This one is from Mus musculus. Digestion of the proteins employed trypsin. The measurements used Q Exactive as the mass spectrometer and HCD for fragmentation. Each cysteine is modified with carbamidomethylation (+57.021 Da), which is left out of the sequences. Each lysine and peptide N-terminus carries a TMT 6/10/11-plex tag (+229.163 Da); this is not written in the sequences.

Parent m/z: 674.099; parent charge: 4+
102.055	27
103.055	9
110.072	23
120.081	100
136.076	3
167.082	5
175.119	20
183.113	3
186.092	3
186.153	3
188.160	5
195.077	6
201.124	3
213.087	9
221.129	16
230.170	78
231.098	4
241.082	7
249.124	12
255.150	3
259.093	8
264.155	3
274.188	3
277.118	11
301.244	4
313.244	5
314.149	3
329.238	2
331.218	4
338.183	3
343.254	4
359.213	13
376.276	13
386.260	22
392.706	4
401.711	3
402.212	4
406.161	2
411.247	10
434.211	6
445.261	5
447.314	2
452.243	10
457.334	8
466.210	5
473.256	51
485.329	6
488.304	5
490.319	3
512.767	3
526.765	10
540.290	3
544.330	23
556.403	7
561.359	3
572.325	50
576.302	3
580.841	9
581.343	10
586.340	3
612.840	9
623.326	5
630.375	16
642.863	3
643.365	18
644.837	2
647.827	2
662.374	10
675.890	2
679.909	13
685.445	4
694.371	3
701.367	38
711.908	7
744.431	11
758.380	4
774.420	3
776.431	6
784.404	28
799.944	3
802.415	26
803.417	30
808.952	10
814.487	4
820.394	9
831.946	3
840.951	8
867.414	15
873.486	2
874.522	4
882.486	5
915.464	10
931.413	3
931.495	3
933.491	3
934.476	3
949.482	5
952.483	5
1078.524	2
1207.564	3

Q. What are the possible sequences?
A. ENVETFEEVVKPM[Oxidation]M[Oxidation]EHVR
Match confidence: confident

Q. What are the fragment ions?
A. 120.081 -> imm. F, 230.170 -> cleaved tag, 473.256 -> b2, 572.325 -> b3, 701.367 -> b4, 784.404 -> b5-H2O, 102.055 -> imm. E, 802.415 -> b5, 544.330 -> a3, 110.072 -> imm. H, 175.119 -> y1, 221.129 -> internal TF-CO, 867.414 -> y7-CH4SO, 359.213 -> b1, 249.124 -> internal TF, 277.118 -> internal FE, 662.374 -> y9-CH4SO++, 411.247 -> y3, 213.087 -> internal ET-H2O, 612.840 -> y8-CH4SO++, 259.093 -> internal EE, 457.334 -> internal VK, 241.082 -> internal EE-H2O, 556.403 -> internal VVK, 434.211 -> y7-CH4SO++, 445.261 -> a2, 949.482 -> b6, 623.326 -> y5-CH4SO, 466.210 -> y7++, 685.445 -> internal EVVK, 331.218 -> a1, 231.098 -> internal ET, 540.290 -> y4, 694.371 -> y9++, 931.413 -> y7, 774.420 -> a5, 1207.564 -> b8, 274.188 -> y2, 406.161 -> internal FEE, 644.837 -> y8++, 1078.524 -> b7

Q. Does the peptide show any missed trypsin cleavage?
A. Zero.